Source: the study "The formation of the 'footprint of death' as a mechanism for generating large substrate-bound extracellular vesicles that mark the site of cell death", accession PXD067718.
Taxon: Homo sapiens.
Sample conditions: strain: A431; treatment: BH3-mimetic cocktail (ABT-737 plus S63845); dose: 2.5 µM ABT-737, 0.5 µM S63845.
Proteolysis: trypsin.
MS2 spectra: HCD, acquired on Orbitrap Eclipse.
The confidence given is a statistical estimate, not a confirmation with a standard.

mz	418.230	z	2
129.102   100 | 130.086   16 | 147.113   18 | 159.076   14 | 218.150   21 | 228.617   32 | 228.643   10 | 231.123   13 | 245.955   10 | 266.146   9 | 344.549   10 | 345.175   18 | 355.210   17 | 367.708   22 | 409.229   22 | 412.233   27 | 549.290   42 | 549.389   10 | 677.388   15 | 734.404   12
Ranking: {"TGKHGHAK": 0.99}
Modifications: none; Monoisotopic mass: 834.4460 Da; Intensity explained: 79%; Cleavages seen: 7 of 7; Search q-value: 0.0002; Observed mass: 834.445 Da; Residues whose order the peaks leave open: none
Fragment assignments: 129.102: y1-H2O, 130.086: y1-NH3, 147.113: y1, 159.076: b2, 218.150: y2, 345.175: b7²⁺, 355.210: y3, 367.708: y7²⁺, 409.229: p-H2O²⁺, 412.233: y4, 549.290: y5, 677.388: y6, 734.404: y7